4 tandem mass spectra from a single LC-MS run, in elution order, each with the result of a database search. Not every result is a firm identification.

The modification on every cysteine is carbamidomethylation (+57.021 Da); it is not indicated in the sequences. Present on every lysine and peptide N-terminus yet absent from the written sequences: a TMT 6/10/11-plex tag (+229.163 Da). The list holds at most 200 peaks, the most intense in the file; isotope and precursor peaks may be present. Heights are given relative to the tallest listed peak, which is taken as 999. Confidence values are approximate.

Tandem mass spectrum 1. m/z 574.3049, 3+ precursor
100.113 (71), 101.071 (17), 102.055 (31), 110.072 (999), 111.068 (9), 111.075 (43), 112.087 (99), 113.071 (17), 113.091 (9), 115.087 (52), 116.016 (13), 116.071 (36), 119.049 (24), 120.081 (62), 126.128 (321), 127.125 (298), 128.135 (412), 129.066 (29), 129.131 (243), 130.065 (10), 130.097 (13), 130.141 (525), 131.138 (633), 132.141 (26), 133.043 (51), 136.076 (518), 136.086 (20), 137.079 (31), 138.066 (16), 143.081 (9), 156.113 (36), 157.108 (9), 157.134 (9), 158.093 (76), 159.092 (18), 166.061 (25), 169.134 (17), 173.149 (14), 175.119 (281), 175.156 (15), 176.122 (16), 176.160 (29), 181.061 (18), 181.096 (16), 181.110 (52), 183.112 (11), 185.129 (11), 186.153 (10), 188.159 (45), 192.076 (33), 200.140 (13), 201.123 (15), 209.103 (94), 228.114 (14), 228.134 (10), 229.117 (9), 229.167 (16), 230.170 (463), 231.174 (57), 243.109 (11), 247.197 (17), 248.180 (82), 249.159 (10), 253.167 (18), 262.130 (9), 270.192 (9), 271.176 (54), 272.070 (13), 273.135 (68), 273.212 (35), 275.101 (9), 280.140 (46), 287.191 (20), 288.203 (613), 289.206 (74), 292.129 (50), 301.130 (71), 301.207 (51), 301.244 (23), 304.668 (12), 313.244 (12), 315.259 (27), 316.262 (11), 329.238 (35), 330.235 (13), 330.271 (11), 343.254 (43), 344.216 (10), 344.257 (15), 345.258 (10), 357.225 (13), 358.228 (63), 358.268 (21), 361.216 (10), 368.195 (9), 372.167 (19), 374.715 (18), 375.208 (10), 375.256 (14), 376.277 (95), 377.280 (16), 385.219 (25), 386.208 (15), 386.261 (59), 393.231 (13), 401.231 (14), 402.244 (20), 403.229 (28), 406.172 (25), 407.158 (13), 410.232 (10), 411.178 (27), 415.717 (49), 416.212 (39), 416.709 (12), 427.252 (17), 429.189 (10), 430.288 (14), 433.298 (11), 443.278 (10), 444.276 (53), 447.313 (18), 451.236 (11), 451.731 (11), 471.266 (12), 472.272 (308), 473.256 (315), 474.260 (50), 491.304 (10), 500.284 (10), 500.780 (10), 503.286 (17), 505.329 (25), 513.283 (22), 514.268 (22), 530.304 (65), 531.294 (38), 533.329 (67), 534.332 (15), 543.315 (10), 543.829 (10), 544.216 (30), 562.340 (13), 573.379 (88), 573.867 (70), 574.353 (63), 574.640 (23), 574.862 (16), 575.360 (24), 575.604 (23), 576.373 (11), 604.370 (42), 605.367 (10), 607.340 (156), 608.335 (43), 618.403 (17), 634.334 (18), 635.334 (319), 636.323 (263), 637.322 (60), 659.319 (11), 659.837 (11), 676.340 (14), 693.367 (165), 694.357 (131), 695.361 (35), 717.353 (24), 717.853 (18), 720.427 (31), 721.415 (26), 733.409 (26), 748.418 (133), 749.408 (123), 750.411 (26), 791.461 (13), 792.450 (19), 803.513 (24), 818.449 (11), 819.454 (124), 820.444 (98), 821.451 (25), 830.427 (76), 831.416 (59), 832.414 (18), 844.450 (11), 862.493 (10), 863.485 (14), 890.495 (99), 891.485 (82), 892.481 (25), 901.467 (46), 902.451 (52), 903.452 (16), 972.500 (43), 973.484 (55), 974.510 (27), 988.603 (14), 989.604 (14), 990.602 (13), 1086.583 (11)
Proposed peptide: AGNYLAAHYQN[Deamidated]LR
Confidence in the match: 0.80
Next best: AGN[Deamidated]YLAAHYQNLR - 0.05; another sequence or form - 0.15
The doubt is over which residue is modified.
Matched peaks (best match): 175.12 is y_1, 288.20 is y_2, 403.23 is y_3, 531.29 is y_4, 694.36 is y_5, 831.42 is y_6, 416.21 is y_6++, 902.45 is y_7, 451.73 is y_7++, 973.48 is y_8, 301.21 is b_1, 358.23 is b_2, 472.27 is b_3, 635.33 is b_4, 748.42 is b_5, 819.45 is b_6, 890.50 is b_7, 659.84 is b_10++, 717.35 is b_11++, 157.11 is y_1-H2O, 158.09 is y_1-NH3, 270.19 is y_2-H2O, 271.18 is y_2-NH3, 385.22 is y_3-H2O, 386.21 is y_3-NH3, 273.21 is a_1, 330.24 is a_2, 444.28 is a_3, 607.34 is a_4, 720.43 is a_5, 791.46 is a_6, 862.49 is a_7, 115.09 is internal AA-CO, 143.08 is internal AA, 157.13 is internal LA-CO, 181.11 is internal AH-CO, 185.13 is internal LA, 201.12 is internal N[Deamidated]L-CO, 209.10 is internal AH, 229.12 is internal N[Deamidated]L, 273.14 is internal HY-CO, 280.14 is internal AAH, 292.13 is internal YQ, 301.13 is internal HY, 372.17 is internal AHY, 407.16 is internal YQN[Deamidated], 429.19 is internal HYQ, 544.22 is internal HYQN[Deamidated], 101.07 is Imm-Q, 110.07 is Imm-H, 112.09 is Imm-R-NH3, 136.08 is Imm-Y, 230.17 is whole tag, 126.13 is tag reporter, 127.13 is tag reporter, 128.14 is tag reporter, 129.13 is tag reporter, 130.14 is tag reporter, 131.14 is tag reporter, 111.08 is Imm-H 13C, 113.09 is Imm-R-NH3 13C, 132.14 is tag reporter 13C, 137.08 is Imm-Y 13C, 176.12 is y_1 13C, 231.17 is whole tag 13C, 289.21 is y_2 13C, 416.71 is y_6++ 13C, 695.36 is y_5 13C, 717.85 is b_11++ 13C, 832.41 is y_6 13C, 903.45 is y_7 13C

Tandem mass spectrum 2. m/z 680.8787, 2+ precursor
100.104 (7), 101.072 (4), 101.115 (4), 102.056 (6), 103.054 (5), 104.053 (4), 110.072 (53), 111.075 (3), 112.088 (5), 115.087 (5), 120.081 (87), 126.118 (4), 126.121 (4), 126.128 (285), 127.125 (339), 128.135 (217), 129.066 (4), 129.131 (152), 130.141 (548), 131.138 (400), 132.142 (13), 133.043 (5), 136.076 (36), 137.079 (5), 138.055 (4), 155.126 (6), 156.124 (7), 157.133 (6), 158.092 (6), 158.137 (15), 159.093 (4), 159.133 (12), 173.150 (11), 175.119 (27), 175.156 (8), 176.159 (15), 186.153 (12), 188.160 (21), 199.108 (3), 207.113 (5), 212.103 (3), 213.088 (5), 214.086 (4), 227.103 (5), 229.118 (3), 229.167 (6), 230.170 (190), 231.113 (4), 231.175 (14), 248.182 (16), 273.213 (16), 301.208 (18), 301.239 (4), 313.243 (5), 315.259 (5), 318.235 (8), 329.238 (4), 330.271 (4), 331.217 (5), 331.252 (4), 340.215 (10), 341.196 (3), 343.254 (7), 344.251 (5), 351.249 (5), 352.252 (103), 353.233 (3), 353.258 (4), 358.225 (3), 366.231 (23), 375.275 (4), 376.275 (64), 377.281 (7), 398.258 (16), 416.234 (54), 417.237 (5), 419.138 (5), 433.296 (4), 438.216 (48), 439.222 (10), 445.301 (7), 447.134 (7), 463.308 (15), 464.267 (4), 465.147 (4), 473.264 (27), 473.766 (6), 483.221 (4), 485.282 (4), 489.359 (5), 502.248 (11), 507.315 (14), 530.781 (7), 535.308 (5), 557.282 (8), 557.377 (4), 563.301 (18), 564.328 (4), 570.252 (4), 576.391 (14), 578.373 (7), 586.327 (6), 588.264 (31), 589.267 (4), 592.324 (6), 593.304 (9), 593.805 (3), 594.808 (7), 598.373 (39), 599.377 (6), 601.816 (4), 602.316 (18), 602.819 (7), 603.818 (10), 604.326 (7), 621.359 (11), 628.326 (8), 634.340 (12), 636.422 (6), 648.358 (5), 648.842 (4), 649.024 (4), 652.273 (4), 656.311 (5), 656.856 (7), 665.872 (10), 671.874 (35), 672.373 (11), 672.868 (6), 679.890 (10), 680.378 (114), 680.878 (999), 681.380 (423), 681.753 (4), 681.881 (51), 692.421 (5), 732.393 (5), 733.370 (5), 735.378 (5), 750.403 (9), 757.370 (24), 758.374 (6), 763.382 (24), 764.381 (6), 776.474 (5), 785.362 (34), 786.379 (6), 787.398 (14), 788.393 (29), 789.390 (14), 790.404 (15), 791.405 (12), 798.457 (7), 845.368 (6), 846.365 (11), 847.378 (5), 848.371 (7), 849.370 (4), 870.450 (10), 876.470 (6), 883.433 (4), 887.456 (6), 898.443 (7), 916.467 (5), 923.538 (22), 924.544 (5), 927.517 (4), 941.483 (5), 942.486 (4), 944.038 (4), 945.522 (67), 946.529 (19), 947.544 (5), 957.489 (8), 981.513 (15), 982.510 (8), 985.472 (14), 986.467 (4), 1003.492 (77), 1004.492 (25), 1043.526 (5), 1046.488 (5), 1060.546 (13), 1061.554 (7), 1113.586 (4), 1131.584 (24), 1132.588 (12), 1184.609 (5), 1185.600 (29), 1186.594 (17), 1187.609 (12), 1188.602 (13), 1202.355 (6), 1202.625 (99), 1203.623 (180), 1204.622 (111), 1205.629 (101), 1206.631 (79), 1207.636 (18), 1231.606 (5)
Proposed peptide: ADFAEISK, carrying a sodium ion in place of a proton (+21.982 Da) at an undetermined site
Confidence in the match: 0.90
Matched peaks: 376.28 is y_1, 463.31 is y_2, 576.39 is y_3, 798.46 is y_5, 945.52 is y_6, 473.26 is y_6++, 1060.55 is y_7, 530.78 is y_7++, 301.21 is b_1, 416.23 is b_2, 563.30 is b_3, 634.34 is b_4, 785.36 is b_5, 898.44 is b_6, 985.47 is b_7, 445.30 is y_2-H2O, 927.52 is y_6-H2O, 1043.53 is y_7-NH3, 273.21 is a_1, 535.31 is a_3, 757.37 is a_5, 870.45 is a_6, 957.49 is a_7, 671.87 is precursor-H2O++, 680.88 is precursor++, 483.22 is internal FAE[Cation:Na]I, 120.08 is Imm-F, 230.17 is whole tag, 126.12 is tag reporter, 126.12 is tag reporter, 126.13 is tag reporter, 127.13 is tag reporter, 128.14 is tag reporter, 129.13 is tag reporter, 130.14 is tag reporter, 131.14 is tag reporter, 132.14 is tag reporter 13C, 231.18 is whole tag 13C, 377.28 is y_1 13C, 417.24 is b_2 13C, 473.77 is y_6++ 13C, 672.37 is precursor-H2O++ 13C, 681.38 is precursor++ 13C, 681.88 is precursor++ 13C2, 758.37 is a_5 13C, 946.53 is y_6 13C, 986.47 is b_7 13C, 1061.55 is y_7 13C

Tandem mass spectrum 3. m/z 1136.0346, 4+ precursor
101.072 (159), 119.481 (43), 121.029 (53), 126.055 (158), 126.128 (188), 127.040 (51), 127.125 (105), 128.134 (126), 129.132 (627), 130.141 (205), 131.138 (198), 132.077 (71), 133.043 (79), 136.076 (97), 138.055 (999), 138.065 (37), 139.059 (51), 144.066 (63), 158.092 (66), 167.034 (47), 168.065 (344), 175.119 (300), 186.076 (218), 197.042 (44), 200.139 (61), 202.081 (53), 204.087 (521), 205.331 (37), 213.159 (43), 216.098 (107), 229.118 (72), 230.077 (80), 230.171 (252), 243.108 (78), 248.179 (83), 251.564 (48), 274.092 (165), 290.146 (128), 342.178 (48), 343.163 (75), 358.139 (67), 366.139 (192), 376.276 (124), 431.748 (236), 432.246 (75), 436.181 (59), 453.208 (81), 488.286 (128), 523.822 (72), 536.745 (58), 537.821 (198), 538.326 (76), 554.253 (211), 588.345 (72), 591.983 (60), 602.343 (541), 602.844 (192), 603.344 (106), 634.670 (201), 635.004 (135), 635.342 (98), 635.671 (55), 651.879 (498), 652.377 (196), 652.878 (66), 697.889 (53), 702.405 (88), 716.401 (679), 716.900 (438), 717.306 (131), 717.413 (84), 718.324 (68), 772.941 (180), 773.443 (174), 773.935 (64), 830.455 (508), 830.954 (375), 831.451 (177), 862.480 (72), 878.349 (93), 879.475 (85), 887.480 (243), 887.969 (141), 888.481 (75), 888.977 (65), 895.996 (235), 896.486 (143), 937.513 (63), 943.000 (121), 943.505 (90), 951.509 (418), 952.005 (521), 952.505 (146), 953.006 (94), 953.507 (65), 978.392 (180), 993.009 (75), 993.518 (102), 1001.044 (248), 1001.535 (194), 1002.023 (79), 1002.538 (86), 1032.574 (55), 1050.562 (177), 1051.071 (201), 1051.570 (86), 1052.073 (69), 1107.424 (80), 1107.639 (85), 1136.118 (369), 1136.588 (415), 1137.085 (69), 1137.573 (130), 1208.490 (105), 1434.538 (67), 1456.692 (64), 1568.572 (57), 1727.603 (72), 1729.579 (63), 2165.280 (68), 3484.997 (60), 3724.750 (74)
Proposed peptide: KCDLVEVELDNQVVIASQSN[Deamidated]LCDEDTETCYTYDR
Confidence in the match: 0.45
Next best: KCDLVEVELDNQVVIASQSNLCDEDTETCYTYDR isolated at M+1 - 0.30; KCDLVEVELDNQVVIASQ[Deamidated]SNLCDEDTETCYTYDR - 0.15
Deamidation and a 13C precursor both add about 1 Da.
Matched peaks (best match): 175.12 is y_1, 290.15 is y_2, 453.21 is y_3, 554.25 is y_4, 717.31 is y_5, 978.39 is y_7, 1107.42 is y_8, 1208.49 is y_9, 1727.60 is y_13, 862.48 is b_3, 431.75 is b_3++, 488.29 is b_4++, 537.82 is b_5++, 602.34 is b_6++, 651.88 is b_7++, 716.40 is b_8++, 772.94 is b_9++, 830.46 is b_10++, 887.48 is b_11++, 951.51 is b_12++, 1001.04 is b_13++, 1050.56 is b_14++, 158.09 is y_1-NH3, 436.18 is y_3-NH3, 1434.54 is y_11-H2O, 943.00 is b_12-NH3++, 202.08 is internal DN-CO, 213.16 is internal LV, 216.10 is internal SQ, 229.12 is internal DL, 230.08 is internal DN, 243.11 is internal NQ, 342.18 is internal NQV, 343.16 is internal LDN, 101.07 is Imm-Q, 133.04 is Imm-C(cam), 136.08 is Imm-Y, 230.17 is whole tag, 126.13 is tag reporter, 127.13 is tag reporter, 128.13 is tag reporter, 129.13 is tag reporter, 130.14 is tag reporter, 131.14 is tag reporter, 432.25 is b_3++ 13C, 538.33 is b_5++ 13C, 602.84 is b_6++ 13C, 603.34 is b_6++ 13C2, 652.38 is b_7++ 13C, 652.88 is b_7++ 13C2, 716.90 is b_8++ 13C, 773.44 is b_9++ 13C, 830.95 is b_10++ 13C, 831.45 is b_10++ 13C2, 943.51 is b_12-NH3++ 13C, 952.01 is b_12++ 13C, 952.51 is b_12++ 13C2, 953.01 is b_12++ 13C3, 1051.07 is b_14++ 13C, 1051.57 is b_14++ 13C2, 1052.07 is b_14++ 13C3

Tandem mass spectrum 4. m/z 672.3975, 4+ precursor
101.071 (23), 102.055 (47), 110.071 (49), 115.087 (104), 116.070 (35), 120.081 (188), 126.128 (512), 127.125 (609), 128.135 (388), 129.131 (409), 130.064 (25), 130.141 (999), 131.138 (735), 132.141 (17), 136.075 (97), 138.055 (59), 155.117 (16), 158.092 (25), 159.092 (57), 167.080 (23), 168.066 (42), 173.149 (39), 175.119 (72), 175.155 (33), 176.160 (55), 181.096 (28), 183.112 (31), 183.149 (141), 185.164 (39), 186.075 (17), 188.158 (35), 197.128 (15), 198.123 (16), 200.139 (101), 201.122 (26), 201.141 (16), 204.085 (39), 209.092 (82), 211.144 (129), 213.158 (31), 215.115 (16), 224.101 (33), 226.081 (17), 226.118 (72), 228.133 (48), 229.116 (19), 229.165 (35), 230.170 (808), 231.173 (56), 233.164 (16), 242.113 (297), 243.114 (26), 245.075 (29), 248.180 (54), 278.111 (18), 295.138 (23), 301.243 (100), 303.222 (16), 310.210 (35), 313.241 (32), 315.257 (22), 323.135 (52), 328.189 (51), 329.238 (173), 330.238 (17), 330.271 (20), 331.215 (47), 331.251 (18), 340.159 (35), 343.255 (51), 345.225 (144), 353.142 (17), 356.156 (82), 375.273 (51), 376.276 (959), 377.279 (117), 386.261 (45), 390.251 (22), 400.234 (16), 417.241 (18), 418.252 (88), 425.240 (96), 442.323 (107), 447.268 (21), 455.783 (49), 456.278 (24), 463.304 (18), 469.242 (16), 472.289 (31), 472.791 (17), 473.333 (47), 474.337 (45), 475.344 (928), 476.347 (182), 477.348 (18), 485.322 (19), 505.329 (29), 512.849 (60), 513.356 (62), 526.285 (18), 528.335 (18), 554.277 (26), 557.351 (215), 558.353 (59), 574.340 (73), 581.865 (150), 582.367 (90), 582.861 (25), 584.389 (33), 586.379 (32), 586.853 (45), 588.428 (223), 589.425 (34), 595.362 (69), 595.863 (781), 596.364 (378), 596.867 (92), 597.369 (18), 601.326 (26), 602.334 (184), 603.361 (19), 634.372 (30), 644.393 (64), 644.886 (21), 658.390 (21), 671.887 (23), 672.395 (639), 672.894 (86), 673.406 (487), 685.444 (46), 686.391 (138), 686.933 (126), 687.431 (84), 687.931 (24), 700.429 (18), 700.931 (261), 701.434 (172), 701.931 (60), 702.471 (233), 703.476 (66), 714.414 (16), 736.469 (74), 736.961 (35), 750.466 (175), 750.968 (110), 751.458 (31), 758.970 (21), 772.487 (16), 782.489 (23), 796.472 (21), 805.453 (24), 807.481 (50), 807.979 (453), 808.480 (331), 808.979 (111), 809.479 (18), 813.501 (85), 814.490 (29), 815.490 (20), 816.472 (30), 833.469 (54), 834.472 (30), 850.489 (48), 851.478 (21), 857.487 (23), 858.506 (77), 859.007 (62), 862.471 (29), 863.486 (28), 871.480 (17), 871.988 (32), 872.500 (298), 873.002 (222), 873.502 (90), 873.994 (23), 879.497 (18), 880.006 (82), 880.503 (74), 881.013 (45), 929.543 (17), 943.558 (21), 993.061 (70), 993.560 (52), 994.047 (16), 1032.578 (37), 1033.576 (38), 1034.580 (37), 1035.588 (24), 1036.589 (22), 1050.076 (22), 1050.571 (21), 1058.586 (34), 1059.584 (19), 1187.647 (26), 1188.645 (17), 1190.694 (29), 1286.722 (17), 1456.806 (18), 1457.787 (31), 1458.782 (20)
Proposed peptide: VLDEFKPLVDEP[Oxidation]QNLVK
Confidence in the match: 0.75
Next best: another sequence or form - 0.25
Matched peaks: 376.28 is y_1, 475.34 is y_2, 588.43 is y_3, 702.47 is y_4, 472.29 is y_6++, 1187.65 is y_8, 1286.72 is y_9, 329.24 is b_1, 442.32 is b_2, 557.35 is b_3, 686.39 is b_4, 595.86 is b_6++, 644.39 is b_7++, 700.93 is b_8++, 750.47 is b_9++, 807.98 is b_10++, 872.50 is b_11++, 993.06 is b_13++, 1050.08 is b_14++, 685.44 is y_4-NH3, 813.50 is y_5-NH3, 586.85 is b_6-H2O++, 301.24 is a_1, 672.40 is precursor++++, 183.15 is internal PL-CO, 185.16 is internal LV-CO, 200.14 is internal NL-CO, 201.12 is internal LD-CO, 211.14 is internal PL, 213.16 is internal LV, 228.13 is internal NL, 229.12 is internal LD, 242.11 is internal P[Oxidation]Q, 245.08 is internal DE, 310.21 is internal PLV, 328.19 is internal LVD, 356.16 is internal P[Oxidation]QN, 425.24 is internal PLVD, 469.24 is internal P[Oxidation]QNL, 634.37 is internal EFK, 101.07 is Imm-Q, 102.06 is Imm-E, 120.08 is Imm-F, 230.17 is whole tag, 126.13 is tag reporter, 127.13 is tag reporter, 128.14 is tag reporter, 129.13 is tag reporter, 130.14 is tag reporter, 131.14 is tag reporter, 132.14 is tag reporter 13C, 201.14 is internal NL-CO 13C, 231.17 is whole tag 13C, 243.11 is internal P[Oxidation]Q 13C, 330.24 is b_1 13C, 377.28 is y_1 13C, 472.79 is y_6++ 13C, 476.35 is y_2 13C, 477.35 is y_2 13C2, 558.35 is b_3 13C, 596.36 is b_6++ 13C, 596.87 is b_6++ 13C2, 597.37 is b_6++ 13C3, 701.43 is b_8++ 13C, 701.93 is b_8++ 13C2, 703.48 is y_4 13C, 750.97 is b_9++ 13C, 808.48 is b_10++ 13C, 808.98 is b_10++ 13C2, 809.48 is b_10++ 13C3, 873.00 is b_11++ 13C, 873.50 is b_11++ 13C2, 993.56 is b_13++ 13C, 1050.57 is b_14++ 13C, 1188.65 is y_8 13C

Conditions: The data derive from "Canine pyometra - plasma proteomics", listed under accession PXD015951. organism=Canis lupus familiaris. Plasma proteome profiles of dogs with pyometra, a uterine inflammatory disease from secondary bacterial infection, were compared with clinically healthy dogs. Six healthy and six affected bitches were analysed with TMT sixplex labelling, with a pooled internal standard in each set. The sample: material: blood plasma. Proteolysis: trypsin. MS/MS acquired on Q Exactive Plus.